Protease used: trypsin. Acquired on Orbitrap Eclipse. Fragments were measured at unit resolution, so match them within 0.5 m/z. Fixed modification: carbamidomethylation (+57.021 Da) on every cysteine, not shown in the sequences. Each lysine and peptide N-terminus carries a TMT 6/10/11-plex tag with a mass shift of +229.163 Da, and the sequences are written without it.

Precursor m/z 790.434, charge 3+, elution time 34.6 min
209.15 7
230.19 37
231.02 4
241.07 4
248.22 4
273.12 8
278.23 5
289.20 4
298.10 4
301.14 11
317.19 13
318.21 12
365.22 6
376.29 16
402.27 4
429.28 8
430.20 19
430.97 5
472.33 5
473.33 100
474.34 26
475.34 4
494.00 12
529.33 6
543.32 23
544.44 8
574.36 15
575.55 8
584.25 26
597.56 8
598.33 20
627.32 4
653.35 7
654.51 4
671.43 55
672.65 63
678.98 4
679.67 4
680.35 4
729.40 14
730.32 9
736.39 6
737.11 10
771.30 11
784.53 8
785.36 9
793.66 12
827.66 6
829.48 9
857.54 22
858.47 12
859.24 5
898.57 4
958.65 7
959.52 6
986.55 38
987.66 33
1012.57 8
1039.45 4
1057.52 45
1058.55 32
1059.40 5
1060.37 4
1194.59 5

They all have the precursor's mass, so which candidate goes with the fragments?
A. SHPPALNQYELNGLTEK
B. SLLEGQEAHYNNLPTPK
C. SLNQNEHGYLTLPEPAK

Candidate B: SLLEGQEAHYNNLPTPK. b and y ions matched to peaks: 4 for A, 20 for B and 6 for C.

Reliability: very high
What each peak is: 289.20 a1 | 317.19 b1 | 376.29 y1 | 402.27 a2 | 430.20 b2 | 473.33 y2 | 474.34 y2 iso1 | 494.00 b7²⁺ | 529.33 b8²⁺ | 543.32 b3 | 544.44 b3 iso1 | 574.36 y3 | 653.35 y4-H2O | 654.51 y4-H2O iso1 | 671.43 y4 | 729.40 b5 | 736.39 b11²⁺ | 784.53 y5 | 793.66 b12²⁺ | 829.48 a6 | 857.54 b6 | 858.47 b6 iso1 | 898.57 y6 | 986.55 b7 | 1012.57 y7 | 1057.52 b8 | 1058.55 b8 iso1 | 1194.59 b9